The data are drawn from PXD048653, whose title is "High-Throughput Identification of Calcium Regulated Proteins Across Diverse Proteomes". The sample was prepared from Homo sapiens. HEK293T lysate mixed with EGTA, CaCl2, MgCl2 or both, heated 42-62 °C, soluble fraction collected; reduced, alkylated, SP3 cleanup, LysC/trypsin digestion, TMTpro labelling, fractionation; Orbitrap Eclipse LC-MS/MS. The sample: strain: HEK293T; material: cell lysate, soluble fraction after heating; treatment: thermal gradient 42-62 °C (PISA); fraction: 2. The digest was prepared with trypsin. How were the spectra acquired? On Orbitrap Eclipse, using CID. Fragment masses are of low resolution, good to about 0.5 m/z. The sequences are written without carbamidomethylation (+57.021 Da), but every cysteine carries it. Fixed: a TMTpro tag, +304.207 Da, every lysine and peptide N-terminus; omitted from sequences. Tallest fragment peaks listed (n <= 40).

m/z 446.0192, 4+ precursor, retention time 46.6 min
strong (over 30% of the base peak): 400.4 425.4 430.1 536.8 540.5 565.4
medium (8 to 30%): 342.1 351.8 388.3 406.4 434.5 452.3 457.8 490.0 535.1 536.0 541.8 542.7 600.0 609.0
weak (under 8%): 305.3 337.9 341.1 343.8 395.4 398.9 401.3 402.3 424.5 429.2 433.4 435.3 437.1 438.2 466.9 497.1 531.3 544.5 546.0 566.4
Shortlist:
  FLHTEIREK, 0.98
Modifications: only the fixed ones; Monoisotopic mass: 1780.0492 Da; Explained intensity: 46%; Species: Homo sapiens; Residues the ladder does not order: I6-K9
Fragment ions:
m/z 351.8: b3^2
m/z 406.4: y7^3
m/z 425.4: y4^2
m/z 452.3: b1
m/z 457.8: b5-18^2
m/z 466.9: b5^2
m/z 490.0: y5^2
m/z 540.5: y6^2
m/z 565.4: b2
m/z 566.4: b2+i
m/z 609.0: y7^2